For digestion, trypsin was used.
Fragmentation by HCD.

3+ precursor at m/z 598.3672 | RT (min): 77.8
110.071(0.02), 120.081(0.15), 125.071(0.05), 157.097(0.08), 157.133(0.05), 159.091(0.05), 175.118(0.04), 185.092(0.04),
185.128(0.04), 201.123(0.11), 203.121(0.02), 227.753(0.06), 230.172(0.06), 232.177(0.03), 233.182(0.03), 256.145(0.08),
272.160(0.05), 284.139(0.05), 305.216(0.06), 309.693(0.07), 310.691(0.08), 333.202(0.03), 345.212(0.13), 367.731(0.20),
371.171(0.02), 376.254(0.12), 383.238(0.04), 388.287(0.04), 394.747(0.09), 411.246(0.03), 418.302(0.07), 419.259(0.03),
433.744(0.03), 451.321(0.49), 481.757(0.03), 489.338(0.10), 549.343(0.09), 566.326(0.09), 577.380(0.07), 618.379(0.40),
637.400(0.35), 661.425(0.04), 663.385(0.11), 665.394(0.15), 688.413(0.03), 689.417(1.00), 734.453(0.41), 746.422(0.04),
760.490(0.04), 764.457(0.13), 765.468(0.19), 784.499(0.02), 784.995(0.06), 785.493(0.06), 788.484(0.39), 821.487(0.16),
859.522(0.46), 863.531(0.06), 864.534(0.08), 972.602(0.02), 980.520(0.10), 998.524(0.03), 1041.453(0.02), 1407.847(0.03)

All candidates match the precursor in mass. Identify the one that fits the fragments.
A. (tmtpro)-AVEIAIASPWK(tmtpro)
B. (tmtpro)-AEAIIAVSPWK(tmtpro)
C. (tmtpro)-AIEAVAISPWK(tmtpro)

C - (tmtpro)-AIEAVAISPWK(tmtpro).

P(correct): 99%
Labelled peaks: 451.321 is y1 | 637.400 is y2 | 734.453 is y3 | 367.731 is y3++ | 821.487 is y4 | 411.246 is y4++ | 376.254 is b1 | 489.338 is b2 | 618.379 is b3 | 689.417 is b4 | 788.484 is b5 | 859.522 is b6 | 972.602 is b7 | 310.691 is y2-NH3++ | 661.425 is a4 | 760.490 is a5 | 157.097 is internal SP-CO | 157.133 is internal AI-CO | 185.092 is internal SP | 185.128 is internal AI | 201.123 is internal IS | 256.145 is internal PW-CO | 272.160 is internal AIS | 284.139 is internal PW | 371.171 is internal SPW | 159.091 is immonium W | 305.216 is tag ion